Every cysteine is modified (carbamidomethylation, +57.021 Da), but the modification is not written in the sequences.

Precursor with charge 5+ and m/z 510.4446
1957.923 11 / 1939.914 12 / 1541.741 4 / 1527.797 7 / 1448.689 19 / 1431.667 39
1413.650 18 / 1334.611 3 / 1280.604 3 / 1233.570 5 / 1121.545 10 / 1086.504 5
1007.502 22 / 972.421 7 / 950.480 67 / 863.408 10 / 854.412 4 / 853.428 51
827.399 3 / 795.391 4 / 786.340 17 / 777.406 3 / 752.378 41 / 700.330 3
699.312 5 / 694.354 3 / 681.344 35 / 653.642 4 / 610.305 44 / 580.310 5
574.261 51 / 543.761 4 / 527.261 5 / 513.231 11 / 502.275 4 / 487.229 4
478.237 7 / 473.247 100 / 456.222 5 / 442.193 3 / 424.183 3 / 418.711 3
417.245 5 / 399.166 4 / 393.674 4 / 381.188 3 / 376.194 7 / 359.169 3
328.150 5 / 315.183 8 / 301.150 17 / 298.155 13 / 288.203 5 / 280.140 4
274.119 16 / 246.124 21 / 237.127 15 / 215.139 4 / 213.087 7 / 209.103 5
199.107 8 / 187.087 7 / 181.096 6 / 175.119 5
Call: SWKGDPDWKPTENGPTAAHPNSR - 99%
Modified residues: none
Calculated monoisotopic mass: 2547.1891 Da
Intensity explained: 82%
Cleavages seen: 15 of 22
Species: Nematostella vectensis
Residues the ladder does not order: S1-W2, K3-D5, P6-D7, P10-E12, N21-S22
What each peak is: y4 473.247; y9 950.480; b5 574.261; y8 853.428; y5 610.305; y7 752.378; y14-NH3 1431.667; y6 681.344; y10 1007.502; a2 246.124; y14 1448.689; b7 786.340; int. KGD 301.150; b2 274.119; y4^2 237.127; y18-NH3 1957.923; y11 1121.545; int. WK 315.183; int. PT 199.107; int. DP 213.087; int. PTAAH 478.237; b8 972.421; y3 376.194; int. PT-H2O 181.096; y12-NH3 1233.570; y1 175.119; int. PDWK 527.261; y4-NH3 456.222; int. PTE 328.150; int. AH 209.103; int. AAH 280.140; int. PDW 399.166; b7^2 393.674; int. WKGD 487.229; y13-NH3 1334.611; int. PTEN 442.193; y3-NH3 359.169; int. TAAH 381.188; b11-H2O 1280.604

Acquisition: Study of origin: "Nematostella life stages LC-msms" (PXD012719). The sample is from Nematostella vectensis. Protease for the digest: trypsin. Data were collected on Q Exactive. The peak lists were processed by MaxQuant, which moves fragments of known charge to their 1+ m/z.